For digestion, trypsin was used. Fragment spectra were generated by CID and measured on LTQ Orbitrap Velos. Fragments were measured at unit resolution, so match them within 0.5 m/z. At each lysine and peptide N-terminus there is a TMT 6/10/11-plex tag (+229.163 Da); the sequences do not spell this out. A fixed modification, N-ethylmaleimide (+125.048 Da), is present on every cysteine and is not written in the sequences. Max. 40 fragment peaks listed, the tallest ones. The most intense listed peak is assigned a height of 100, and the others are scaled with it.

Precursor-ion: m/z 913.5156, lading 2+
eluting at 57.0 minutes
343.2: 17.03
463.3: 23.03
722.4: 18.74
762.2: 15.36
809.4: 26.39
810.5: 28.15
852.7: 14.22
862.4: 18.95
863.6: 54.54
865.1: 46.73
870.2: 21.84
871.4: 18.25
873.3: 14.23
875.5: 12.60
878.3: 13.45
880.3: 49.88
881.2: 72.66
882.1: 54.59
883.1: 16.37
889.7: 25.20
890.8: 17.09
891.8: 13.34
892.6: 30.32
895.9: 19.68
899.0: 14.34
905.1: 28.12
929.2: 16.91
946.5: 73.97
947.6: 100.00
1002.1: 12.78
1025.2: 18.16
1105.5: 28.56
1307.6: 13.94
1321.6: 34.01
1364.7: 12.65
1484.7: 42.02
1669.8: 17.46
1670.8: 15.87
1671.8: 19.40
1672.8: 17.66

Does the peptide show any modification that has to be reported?
Negative.

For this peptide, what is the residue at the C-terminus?
It is lysine (K).

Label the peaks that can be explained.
[(463.3, "y_2"), (946.5, "y_6"), (343.2, "b_1"), (722.4, "b_4"), (809.4, "b_5"), (880.3, "b_6"), (862.4, "b_6-H2O")]

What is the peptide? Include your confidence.
IYSESAPSWLSK (confident, 99%)

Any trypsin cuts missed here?
No missed sites.

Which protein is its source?
Golgi-associated kinase 1B (Gask1b, Q3UPI1), residues 206 to 217.

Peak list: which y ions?
y2 and y6.

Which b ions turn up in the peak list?
b1, b4, b5 and b6.